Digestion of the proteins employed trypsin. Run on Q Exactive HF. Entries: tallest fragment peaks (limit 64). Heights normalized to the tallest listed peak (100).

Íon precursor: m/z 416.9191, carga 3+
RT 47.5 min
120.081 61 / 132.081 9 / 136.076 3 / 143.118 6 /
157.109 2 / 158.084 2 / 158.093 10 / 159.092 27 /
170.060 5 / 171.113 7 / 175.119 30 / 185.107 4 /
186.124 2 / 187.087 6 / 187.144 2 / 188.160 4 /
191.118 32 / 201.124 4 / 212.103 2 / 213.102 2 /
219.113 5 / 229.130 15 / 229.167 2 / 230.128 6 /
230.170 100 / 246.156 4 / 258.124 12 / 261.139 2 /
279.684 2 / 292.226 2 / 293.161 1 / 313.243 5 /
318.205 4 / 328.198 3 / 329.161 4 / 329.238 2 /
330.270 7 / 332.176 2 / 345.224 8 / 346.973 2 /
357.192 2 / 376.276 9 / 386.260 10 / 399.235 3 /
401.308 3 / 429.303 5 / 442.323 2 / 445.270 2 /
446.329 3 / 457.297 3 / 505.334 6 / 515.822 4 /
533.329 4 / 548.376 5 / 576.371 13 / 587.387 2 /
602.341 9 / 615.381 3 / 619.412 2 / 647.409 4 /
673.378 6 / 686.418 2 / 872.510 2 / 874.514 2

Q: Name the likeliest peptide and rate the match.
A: AFK(+229.16)AWAVAR
Conf.: confident

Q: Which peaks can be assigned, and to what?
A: tag ion 230.170 | imm F 120.081 | a2 191.118 | y1 175.119 | imm W 159.092 | y2-NH3 229.130 | b3 576.371 | internal-AW 258.124 | y1-NH3 158.093 | y5 602.341 | y3 345.224 | internal-AV 171.113 | internal-AW-CO 230.128 | internal-AV-CO 143.118 | internal-FK(+229.16) 505.334 | y6 673.378 | internal-K(+229.16)A 429.303 | a3 548.376 | b2 219.113 | y7++ 515.822 | internal-AWA 329.161 | y2 246.156 | b4 647.409 | y3-NH3 328.198 | internal-K(+229.16)A-CO 401.308 | y4-NH3 399.235 | internal-K(+229.16)AW 615.381 | internal-WAV 357.192 | a4 619.412 | internal-K(+229.16)AWA 686.418 | b3-H2O++ 279.684 | y1-H2O 157.109 | y5-NH3++ 293.161

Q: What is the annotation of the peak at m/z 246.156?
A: Peak at m/z 246.156, assigned y2: the last 2 residues (AR), charge 1+.

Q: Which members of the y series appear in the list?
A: y1, y2, y3, y5, y6 and y7.